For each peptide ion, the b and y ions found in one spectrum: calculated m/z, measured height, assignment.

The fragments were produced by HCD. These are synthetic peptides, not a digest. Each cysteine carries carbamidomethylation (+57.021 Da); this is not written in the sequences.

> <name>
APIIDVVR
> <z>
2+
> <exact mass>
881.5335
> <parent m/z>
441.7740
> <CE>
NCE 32
|ProductMz|Rel. Int. [%]|assignment|
|---|---|---|
|169.097|29|b2|
|175.119|32|y1|
|274.187|2|y2|
|282.181|6|b3|
|373.256|24|y3|
|406.255|22|y7²⁺|
|488.283|38|y4|
|601.367|100|y5|
|609.361|2|b6|
|714.451|63|y6|
|811.504|8|y7|

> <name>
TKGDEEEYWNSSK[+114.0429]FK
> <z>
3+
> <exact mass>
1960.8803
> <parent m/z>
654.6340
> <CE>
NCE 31
|ProductMz|Rel. Int. [%]|assignment|
|---|---|---|
|147.113|12|y1|
|230.150|10|b2|
|287.171|2|b3|
|294.181|18|y2|
|330.645|2|b6²⁺|
|355.695|2|y5²⁺|
|395.167|4|b7²⁺|
|402.198|5|b4|
|412.717|3|y6²⁺|
|476.698|2|b8²⁺|
|505.756|8|y7²⁺|
|531.241|9|b5|
|536.319|16|y3|
|569.738|4|b9²⁺|
|587.288|2|y8²⁺|
|623.351|35|y4|
|626.759|5|b10²⁺|
|660.284|15|b6|
|670.276|5|b11²⁺|
|710.383|76|y5|
|789.326|59|b7|
|824.426|100|y6|
|866.876|3|y13²⁺|
|952.389|83|b8|
|1010.505|30|y7|
|1138.469|13|b9|
|1173.569|7|y8|
|1252.512|2|b10|

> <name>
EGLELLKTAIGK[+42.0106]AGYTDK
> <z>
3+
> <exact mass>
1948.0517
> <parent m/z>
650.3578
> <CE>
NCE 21
|ProductMz|Rel. Int. [%]|assignment|
|---|---|---|
|147.113|9|y1|
|187.071|5|b2|
|262.140|3|y2|
|300.155|13|b3|
|363.187|4|y3|
|412.711|14|y7²⁺|
|429.198|11|b4|
|441.222|48|y8²⁺|
|478.277|11|b9²⁺|
|497.764|34|y9²⁺|
|526.251|5|y4|
|533.282|4|y10²⁺|
|542.282|6|b5|
|583.272|70|y5|
|583.806|3|y11²⁺|
|647.854|49|y12²⁺|
|648.382|24|b12²⁺|
|654.309|79|y6|
|683.901|10|b13²⁺|
|704.396|85|y13²⁺|
|760.938|65|y14²⁺|
|793.943|3|b15²⁺|
|824.415|22|y7|
|825.459|70|y15²⁺|
|881.436|100|y8|
|882.001|4|y16²⁺|
|910.512|11|y17²⁺|
|955.546|26|b9|
|994.520|17|y9|
|1068.630|6|b10|
|1125.651|12|b11|

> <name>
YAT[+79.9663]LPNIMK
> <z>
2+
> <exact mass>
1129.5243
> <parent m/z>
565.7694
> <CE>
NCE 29
|ProductMz|Rel. Int. [%]|assignment|
|---|---|---|
|147.113|18|y1|
|235.108|28|b2|
|278.153|13|y2|
|301.670|6|y5²⁺|
|391.237|6|y3|
|416.122|16|b3|
|505.280|3|y4|
|602.333|100|y5|
|715.417|22|y6|
|896.431|5|y7|

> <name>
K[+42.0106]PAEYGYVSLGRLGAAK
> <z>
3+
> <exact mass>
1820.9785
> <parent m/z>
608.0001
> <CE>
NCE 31
|ProductMz|Rel. Int. [%]|assignment|
|---|---|---|
|147.113|22|y1|
|218.150|5|y2|
|268.166|18|b2|
|339.203|16|b3|
|346.208|2|y4|
|393.253|3|y8²⁺|
|436.769|10|y9²⁺|
|459.293|2|y5|
|468.245|6|b4|
|486.303|8|y10²⁺|
|567.835|7|y11²⁺|
|596.346|13|y12²⁺|
|615.394|2|y6|
|631.309|6|b5|
|672.415|26|y7|
|677.878|30|y13²⁺|
|688.330|18|b6|
|742.399|24|y14²⁺|
|777.917|57|y15²⁺|
|785.499|16|y8|
|802.925|7|b15²⁺|
|826.444|100|y16²⁺|
|838.444|7|b16²⁺|
|851.393|21|b7|
|872.531|56|y9|
|950.462|3|b8|
|971.600|21|y10|
|1134.663|5|y11|
|1191.684|14|y12|
|1354.748|5|y13|